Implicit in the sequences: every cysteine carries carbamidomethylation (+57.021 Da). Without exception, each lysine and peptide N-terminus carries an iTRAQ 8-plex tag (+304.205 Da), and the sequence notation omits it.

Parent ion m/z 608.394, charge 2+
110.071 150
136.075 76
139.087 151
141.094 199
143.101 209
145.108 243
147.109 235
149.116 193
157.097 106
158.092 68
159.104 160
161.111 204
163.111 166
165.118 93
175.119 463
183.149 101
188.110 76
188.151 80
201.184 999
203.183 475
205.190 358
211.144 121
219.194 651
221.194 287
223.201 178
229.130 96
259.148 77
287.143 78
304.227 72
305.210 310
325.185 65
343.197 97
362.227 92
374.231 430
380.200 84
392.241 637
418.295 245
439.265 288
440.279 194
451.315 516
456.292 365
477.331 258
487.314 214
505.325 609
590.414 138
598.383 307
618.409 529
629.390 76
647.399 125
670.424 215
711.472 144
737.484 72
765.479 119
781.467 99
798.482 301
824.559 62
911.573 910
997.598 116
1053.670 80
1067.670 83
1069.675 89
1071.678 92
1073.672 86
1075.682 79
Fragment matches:
* 175.119 = y1 +R
* 456.292 = y4 +PLA
* 670.424 = y6 +TL
* 798.482 = y7 +Q
* 418.295 = b1 +I
* 647.399 = b3 +QT
* 158.092 = y1-NH3
* 229.130 = y2-NH3
* 439.265 = y4-NH3
* 629.390 = b3-H2O
* 305.210 = whole tag
Proposed peptide: IQTLPLAR (90%)
Modifications: only the fixed ones
Elemental formula: C48[13C]7H98N15[15N]O14
Explained intensity: 18%
Backbone bonds with an ion: 5 of 7
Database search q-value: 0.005
Protein: Uncharacterized protein (PTTT1_LOCUS37284, A0A8J9X6G1)
Residues: 4-11

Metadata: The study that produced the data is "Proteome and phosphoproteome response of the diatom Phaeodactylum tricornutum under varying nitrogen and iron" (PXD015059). Species of origin: Phaeodactylum tricornutum. Sample details: material: cells. Proteins were digested with trypsin. For these measurements the instrument was LTQ Orbitrap Velos.